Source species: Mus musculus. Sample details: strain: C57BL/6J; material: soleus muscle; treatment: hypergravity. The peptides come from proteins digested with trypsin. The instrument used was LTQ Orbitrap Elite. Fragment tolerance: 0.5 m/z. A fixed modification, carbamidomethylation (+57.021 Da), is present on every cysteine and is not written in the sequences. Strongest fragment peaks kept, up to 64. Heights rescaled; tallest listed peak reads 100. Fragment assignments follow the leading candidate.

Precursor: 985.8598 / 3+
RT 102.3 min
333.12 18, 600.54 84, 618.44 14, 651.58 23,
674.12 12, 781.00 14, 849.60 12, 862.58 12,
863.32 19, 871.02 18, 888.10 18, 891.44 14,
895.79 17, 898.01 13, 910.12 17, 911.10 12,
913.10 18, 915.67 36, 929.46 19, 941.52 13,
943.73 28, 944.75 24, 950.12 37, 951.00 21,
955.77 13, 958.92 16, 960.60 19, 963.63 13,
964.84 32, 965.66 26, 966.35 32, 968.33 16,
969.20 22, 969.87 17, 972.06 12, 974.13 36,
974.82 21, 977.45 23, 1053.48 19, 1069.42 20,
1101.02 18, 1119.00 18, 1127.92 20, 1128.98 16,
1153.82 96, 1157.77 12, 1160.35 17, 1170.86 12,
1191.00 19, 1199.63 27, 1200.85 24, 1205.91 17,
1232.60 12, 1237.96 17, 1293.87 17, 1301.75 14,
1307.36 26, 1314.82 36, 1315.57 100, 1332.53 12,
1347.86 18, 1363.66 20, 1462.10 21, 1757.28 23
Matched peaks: none
ID: unknown
Precursor neutral mass: 2954.558 Da